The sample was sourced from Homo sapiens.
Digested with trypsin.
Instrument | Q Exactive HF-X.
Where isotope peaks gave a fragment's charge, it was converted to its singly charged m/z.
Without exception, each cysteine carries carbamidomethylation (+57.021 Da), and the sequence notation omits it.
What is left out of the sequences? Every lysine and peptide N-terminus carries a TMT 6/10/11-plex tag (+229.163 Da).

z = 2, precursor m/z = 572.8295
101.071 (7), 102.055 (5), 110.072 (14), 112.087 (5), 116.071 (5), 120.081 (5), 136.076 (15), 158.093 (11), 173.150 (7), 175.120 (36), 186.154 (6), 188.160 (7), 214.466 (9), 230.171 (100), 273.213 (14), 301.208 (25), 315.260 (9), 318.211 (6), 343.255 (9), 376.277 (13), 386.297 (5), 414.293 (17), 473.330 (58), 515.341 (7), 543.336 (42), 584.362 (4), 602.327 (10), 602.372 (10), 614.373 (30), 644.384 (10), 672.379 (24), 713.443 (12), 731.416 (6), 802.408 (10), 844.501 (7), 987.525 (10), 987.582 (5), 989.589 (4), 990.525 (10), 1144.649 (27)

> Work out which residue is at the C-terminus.
Arginine, i.e. R.

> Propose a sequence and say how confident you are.
LAEAVQER (99%)

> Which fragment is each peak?
* 101.071 = immonium Q
* 102.055 = immonium E
* 112.087 = immonium R-NH3
* 158.093 = y1-NH3
* 175.120 = y1
* 230.171 = intact tag
* 315.260 = a1
* 343.255 = b1
* 386.297 = a2
* 414.293 = b2
* 515.341 = a3
* 543.336 = b3
* 602.327 = y5
* 614.373 = b4
* 713.443 = b5
* 802.408 = y7
* 1144.649 = parent

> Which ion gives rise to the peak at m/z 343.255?
The ion observed at m/z 343.255 is b1. It represents the first residue (L), charge 1+.

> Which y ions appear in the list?
y1, y5 and y7.

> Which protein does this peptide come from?
eEF1A lysine and N-terminal methyltransferase (METTL13, Q8N6R0), residues 242 to 249.

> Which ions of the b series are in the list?
b1, b2, b3, b4 and b5.